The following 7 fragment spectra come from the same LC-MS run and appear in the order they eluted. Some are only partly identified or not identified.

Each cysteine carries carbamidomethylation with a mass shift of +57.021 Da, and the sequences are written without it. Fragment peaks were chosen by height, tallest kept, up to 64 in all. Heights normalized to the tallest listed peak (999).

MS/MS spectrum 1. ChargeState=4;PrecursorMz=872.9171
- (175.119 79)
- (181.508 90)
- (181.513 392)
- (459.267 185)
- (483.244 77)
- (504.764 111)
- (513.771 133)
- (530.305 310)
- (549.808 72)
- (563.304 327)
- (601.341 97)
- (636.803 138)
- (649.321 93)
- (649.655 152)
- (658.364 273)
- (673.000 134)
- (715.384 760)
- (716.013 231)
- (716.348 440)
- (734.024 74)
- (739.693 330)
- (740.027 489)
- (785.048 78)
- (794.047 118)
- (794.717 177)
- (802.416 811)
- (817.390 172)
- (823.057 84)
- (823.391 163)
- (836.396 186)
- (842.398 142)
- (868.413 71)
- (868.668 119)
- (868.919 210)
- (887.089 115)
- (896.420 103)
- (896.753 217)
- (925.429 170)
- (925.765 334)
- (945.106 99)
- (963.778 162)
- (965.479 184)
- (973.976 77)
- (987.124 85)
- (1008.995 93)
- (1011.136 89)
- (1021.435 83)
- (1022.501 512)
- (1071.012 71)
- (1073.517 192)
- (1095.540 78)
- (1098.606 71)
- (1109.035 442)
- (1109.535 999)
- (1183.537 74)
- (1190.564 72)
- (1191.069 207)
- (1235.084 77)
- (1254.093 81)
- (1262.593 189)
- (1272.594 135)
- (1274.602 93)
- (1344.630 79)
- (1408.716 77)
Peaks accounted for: 175.119 is y1+ +R | 459.267 is y4+ +ANV | 530.305 is y5+ +A | 601.341 is y6+ +A | 658.364 is y7+ +G | 715.384 is y8+ +G | 802.416 is y9+ +S | 965.479 is y10+ +Y | 483.244 is y10++ | 1022.501 is y11+ +G | 1109.535 is y12+ +S | 1272.594 is y13+ +Y | 636.803 is y13++ | 836.396 is y18++ | 513.771 is b11++ | 563.304 is b12++ +V | 1408.716 is b15+ +PAD | 649.321 is b22+++ | 1008.995 is b23++ +A | 673.000 is b23+++ | 1073.517 is b24++ +E | 716.013 is b24+++ | 1109.035 is b25++ +A | 739.693 is b25+++ | 1190.564 is b26++ +Y | 794.047 is b26+++ | 823.057 is b27+++ +S | 1262.593 is b28++ +G | 896.420 is b29+++ +Y | 925.429 is b30+++ +S | 987.124 is b33+++ +GGA | 504.764 is b11-H2O++ | 868.413 is parent-H2O++++ | 868.668 is parent-NH3++++ | 649.655 is b22+++ iso1 | 716.348 is b24+++ iso1 | 740.027 is b25+++ iso1 | 823.391 is b27+++ iso1 | 868.919 is parent-NH3++++ iso1 | 896.753 is b29+++ iso1 | 925.765 is b30+++ iso1
Candidates, best first:
#1 RTGKPGAGEATVPADHSAGGGAAEAYSGYSGGAAANVR	90%
Precursor mass error: -2.1 ppm | Share of listed intensity explained: 79% | Cleavages seen: 18 of 37 | Source protein: dual-specificity kinase (CHLRE_02g146500v5, A0A2K3E3Q1) | Residues: 908-945

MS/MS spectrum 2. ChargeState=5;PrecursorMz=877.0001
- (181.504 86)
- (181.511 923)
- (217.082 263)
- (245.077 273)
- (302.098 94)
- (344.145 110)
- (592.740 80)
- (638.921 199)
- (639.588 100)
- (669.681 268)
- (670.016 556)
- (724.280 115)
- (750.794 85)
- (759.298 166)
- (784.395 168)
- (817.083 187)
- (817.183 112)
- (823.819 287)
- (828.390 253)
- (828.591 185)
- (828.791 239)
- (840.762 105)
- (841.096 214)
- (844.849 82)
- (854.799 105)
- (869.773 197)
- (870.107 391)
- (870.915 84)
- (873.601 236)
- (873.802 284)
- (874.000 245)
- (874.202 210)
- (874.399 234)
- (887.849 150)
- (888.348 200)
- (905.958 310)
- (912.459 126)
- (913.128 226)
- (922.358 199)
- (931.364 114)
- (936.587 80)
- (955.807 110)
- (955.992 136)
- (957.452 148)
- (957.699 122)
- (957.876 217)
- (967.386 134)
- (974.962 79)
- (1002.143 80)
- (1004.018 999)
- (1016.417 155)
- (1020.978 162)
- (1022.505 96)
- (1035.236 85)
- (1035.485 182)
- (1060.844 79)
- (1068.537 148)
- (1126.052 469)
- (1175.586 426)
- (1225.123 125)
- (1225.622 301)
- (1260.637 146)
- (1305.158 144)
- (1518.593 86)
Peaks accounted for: 936.587 is y8+ | 905.958 is y15++ | 1004.018 is y17++ +PV | 669.681 is y17+++ | 1068.537 is y18++ +E | 1126.052 is y19++ +D | 1175.586 is y20++ +V | 1225.123 is y21++ +V | 817.083 is y21+++ | 1260.637 is y22++ +A | 840.762 is y22+++ | 869.773 is y23+++ +S | 912.459 is y24+++ +Q | 245.077 is b2+ +DE | 302.098 is b3+ +G | 759.298 is b15++ | 823.819 is b16++ +E | 887.849 is b17++ +Q | 931.364 is b18++ +S | 1016.417 is b20++ +AV | 592.740 is b12-H2O++ | 922.358 is b18-H2O++ | 957.876 is b19-H2O++ | 217.082 is a2+ | 873.601 is parent-NH3^5 | 344.145 is internal VDE | 670.016 is y17+++ iso1 | 841.096 is y22+++ iso1 | 870.107 is y23+++ iso1 | 873.802 is parent-NH3^5 iso1 | 874.000 is parent-NH3^5 iso2 | 874.202 is parent-NH3^5 iso3 | 888.348 is b17++ iso1 | 1225.622 is y21++ iso1
Candidates, best first:
#1 DEGPSASGDKEEDEAEQSAVVDEPVEDDEEEKPKPKPIEK	90%
Precursor mass error: -3.1 ppm | Share of listed intensity explained: 63% | Cleavages seen: 13 of 39 | Source protein: Uncharacterized protein (CHLRE_11g477100v5, A0A2K3D8F0) | Residues: 176-215

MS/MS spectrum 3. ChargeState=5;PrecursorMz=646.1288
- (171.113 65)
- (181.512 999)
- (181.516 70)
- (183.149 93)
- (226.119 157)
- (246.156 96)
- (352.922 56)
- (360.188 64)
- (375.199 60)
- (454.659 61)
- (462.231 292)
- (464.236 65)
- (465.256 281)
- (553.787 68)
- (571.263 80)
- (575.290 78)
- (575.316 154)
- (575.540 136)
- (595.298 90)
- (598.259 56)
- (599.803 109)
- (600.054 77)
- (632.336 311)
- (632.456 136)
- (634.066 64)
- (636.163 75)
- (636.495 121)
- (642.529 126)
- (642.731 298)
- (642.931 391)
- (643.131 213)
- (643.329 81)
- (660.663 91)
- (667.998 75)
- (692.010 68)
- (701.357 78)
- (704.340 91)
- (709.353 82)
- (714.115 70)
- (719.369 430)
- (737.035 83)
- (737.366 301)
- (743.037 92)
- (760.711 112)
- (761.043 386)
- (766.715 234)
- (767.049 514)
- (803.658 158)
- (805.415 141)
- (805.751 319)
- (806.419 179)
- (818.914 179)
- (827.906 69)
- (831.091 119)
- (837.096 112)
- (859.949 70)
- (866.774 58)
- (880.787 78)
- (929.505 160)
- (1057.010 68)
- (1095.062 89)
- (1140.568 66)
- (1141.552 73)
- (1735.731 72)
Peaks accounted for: 246.156 is y2+ +AR | 375.199 is y3+ +E | 462.231 is y4+ +S | 575.316 is y5+ +L | 632.336 is y6+ +G | 719.369 is y7+ +S | 360.188 is y7++ | 929.505 is y9+ +PL | 465.256 is y9++ | 1095.062 is y21++ | 805.415 is y23+++ +PQ | 226.119 is b2+ +QP | 743.037 is b20+++ | 766.715 is b21+++ +A | 701.357 is y7-H2O+ | 571.263 is b5-NH3+ | 1140.568 is b21-H2O++ | 642.529 is parent-H2O^5 | 642.731 is parent-NH3^5 | 642.931 is parent-NH3^5 iso1 | 643.131 is parent-NH3^5 iso2 | 643.329 is parent-NH3^5 iso3 | 767.049 is b21+++ iso1 | 805.751 is y23+++ iso1
Candidates, best first:
#1 QPHPQPQPQPHNQRPASAMVAPLSGLSEAR	90%
Precursor mass error: -4.3 ppm | Share of listed intensity explained: 49% | Cleavages seen: 11 of 29 | Source protein: Uncharacterized protein (CHLRE_12g483800v5, A0A2K3D1M4) | Residues: 1495-1524

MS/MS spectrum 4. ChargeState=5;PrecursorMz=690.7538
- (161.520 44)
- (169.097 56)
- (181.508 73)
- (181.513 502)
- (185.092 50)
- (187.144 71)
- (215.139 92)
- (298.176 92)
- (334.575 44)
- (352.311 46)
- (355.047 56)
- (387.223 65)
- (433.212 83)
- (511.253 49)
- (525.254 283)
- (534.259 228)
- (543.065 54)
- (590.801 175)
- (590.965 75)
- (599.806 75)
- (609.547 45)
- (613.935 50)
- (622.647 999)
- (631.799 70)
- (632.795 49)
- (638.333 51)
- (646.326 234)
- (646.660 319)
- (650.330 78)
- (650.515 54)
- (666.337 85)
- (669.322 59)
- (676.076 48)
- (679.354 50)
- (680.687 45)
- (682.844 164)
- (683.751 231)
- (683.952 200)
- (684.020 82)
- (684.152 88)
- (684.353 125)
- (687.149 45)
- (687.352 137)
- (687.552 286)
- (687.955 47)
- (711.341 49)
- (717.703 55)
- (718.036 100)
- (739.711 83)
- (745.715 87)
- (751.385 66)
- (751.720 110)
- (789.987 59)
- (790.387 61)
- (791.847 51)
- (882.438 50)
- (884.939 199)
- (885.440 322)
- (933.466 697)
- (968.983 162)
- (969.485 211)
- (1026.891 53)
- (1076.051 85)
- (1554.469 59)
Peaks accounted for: 884.939 is y16++ | 933.466 is y17++ +P | 622.647 is y17+++ | 968.983 is y18++ +A | 646.326 is y18+++ | 684.020 is y19+++ +L | 1076.051 is y20++ +T | 717.703 is y20+++ | 751.385 is y21+++ +T | 169.097 is b2+ +AP | 711.341 is b10+ | 687.149 is parent-H2O^5 | 687.352 is parent-NH3^5 | 387.223 is internal ATTI | 646.660 is y18+++ iso1 | 684.353 is y19+++ iso1 | 687.552 is parent-NH3^5 iso1 | 718.036 is y20+++ iso1 | 751.720 is y21+++ iso1 | 885.440 is y16++ iso1 | 969.485 is y18++ iso1
Candidates, best first:
#1 APAGGASGAATATTITTLAPPAAQTADREALHFGER	90%
Precursor mass error: -0.3 ppm | Share of listed intensity explained: 52% | Cleavages seen: 8 of 35 | Source protein: Protein kinase domain-containing protein (CHLRE_09g402478v5, A0A2K3DF38) | Residues: 738-773

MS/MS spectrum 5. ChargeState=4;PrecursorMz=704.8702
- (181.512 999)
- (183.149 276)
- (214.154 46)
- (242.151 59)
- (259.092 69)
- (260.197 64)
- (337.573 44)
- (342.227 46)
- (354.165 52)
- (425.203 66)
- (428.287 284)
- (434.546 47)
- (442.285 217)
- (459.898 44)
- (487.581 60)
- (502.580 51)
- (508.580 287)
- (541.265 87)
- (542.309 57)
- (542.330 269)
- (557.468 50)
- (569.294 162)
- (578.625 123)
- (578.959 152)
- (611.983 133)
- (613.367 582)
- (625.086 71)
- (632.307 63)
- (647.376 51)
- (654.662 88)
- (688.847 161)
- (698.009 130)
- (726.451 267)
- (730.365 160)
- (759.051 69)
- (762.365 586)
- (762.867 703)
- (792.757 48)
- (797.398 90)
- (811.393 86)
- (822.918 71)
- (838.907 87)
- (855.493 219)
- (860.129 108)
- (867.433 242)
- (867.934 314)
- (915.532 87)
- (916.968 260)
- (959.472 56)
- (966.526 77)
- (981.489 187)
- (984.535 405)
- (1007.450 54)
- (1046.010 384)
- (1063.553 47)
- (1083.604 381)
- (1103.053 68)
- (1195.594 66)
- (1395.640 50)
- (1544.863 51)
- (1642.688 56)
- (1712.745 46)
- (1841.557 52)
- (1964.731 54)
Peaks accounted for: 260.197 is y2+ +LK | 428.287 is y4+ +PA | 542.330 is y5+ +N | 613.367 is y6+ +A | 726.451 is y7+ +L | 855.493 is y8+ +E | 984.535 is y9+ +E | 1083.604 is y10+ +V | 542.309 is y10++ | 647.376 is y12++ +PL | 1007.450 is b8+ | 632.307 is b10++ +KQ | 688.847 is b11++ +I | 762.365 is b12++ +M[Oxidation] | 508.580 is b12+++ | 867.433 is b14++ +PL | 578.625 is b14+++ | 916.968 is b15++ +V | 981.489 is b16++ +E | 654.662 is b16+++ | 1046.010 is b17++ +E | 759.051 is b19+++ +LA | 966.526 is y9-H2O+ | 214.154 is internal QI-CO | 242.151 is internal QI | 259.092 is internal EE | 578.959 is b14+++ iso1 | 762.867 is b12++ iso1 | 867.934 is b14++ iso1
Candidates, best first:
#1 LKDCIDDFKQIM[Oxidation]PLVEELANPALK	99%
Precursor mass error: +0.6 ppm | Share of listed intensity explained: 63% | Cleavages seen: 12 of 23 | Source protein: AAA+ ATPase domain-containing protein (CHLRE_16g685450v5, A0A2K3CUR8) | Residues: 893-916

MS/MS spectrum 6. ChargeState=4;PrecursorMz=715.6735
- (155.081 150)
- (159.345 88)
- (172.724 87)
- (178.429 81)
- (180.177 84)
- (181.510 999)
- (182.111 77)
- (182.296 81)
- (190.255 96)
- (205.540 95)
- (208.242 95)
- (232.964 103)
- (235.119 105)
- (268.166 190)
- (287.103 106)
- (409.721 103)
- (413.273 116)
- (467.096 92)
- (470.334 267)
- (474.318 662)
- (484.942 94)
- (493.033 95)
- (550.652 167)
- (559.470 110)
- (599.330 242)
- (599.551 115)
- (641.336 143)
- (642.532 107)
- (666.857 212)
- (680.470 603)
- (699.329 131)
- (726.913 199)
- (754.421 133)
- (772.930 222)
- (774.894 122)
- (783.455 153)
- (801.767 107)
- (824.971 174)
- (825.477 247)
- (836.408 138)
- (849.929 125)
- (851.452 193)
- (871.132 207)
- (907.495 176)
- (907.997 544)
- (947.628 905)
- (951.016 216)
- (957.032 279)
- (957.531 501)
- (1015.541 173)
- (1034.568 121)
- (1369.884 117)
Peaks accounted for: 470.334 is y4+ | 680.470 is y6+ +PL | 947.628 is y9+ +PGL | 474.318 is y9++ | 641.336 is b6+ | 754.421 is b7+ +I | 726.913 is b13++ | 484.942 is b13+++ | 783.455 is b14++ +L | 907.495 is b16++ +TM[Oxidation] | 957.032 is b17++ +V | 824.971 is b15-H2O++ | 268.166 is internal PGL | 825.477 is b15-H2O++ iso1 | 957.531 is b17++ iso1
Candidates, best first:
#1 GVVNRDIKLENTLLTM[Oxidation]VPGLPLPLLK	90%
Precursor mass error: -0.6 ppm | Share of listed intensity explained: 44% | Cleavages seen: 8 of 25 | Source protein: Uncharacterized protein (CHLRE_06g292700v5, A8JFM9) | Residues: 129-154

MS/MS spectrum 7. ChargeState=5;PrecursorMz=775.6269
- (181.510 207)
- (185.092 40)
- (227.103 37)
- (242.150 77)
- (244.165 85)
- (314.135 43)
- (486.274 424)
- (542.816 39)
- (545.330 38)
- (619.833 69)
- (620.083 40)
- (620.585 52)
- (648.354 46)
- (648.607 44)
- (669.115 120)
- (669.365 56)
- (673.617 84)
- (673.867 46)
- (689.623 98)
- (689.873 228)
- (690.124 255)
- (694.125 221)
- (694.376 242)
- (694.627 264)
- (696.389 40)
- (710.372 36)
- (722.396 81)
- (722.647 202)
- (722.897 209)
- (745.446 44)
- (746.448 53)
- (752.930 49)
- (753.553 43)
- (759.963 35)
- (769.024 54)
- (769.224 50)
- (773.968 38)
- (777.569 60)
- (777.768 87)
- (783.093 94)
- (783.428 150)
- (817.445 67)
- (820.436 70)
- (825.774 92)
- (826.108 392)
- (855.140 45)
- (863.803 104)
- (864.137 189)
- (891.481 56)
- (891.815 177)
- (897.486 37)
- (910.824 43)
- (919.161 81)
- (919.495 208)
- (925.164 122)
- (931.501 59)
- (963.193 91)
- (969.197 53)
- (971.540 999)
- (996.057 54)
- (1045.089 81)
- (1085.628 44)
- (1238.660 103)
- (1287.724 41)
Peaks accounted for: 244.165 is y2+ +PK | 545.330 is y5+ +STL | 745.446 is y7+ +SL | 971.540 is y9+ +PE | 486.274 is y9++ | 542.816 is y10++ +L | 242.150 is b2+ +IQ | 825.774 is b23+++ | 314.135 is internal PES
Candidates, best first:
#1 IQKVDDAIGHLSLLKELDVSGNEITTLPESLSTLPK	60%
#2 anything else	40%

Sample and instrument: The sample comes from Chlamydomonas reinhardtii. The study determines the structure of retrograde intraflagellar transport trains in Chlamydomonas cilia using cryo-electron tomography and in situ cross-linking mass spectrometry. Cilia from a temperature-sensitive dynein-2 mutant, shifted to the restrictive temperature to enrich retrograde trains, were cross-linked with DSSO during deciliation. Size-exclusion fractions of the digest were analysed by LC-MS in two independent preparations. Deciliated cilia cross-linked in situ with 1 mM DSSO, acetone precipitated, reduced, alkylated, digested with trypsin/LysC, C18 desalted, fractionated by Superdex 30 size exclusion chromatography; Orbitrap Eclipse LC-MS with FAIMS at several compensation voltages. The sample: strain: CC-4422 (dhc1b-3, mt+); genotype: dhc1b-3 temperature-sensitive dynein-2 heavy chain mutant; material: cilia; treatment: 34 °C for 10 hours, in situ DSSO cross-linking; medium: Tris-acetate-phosphate (TAP); extract: DSSO cross-linked peptides, size exclusion chromatography fraction; fraction: SEC A4. Enzyme: trypsin. The spectra were recorded on Orbitrap Eclipse.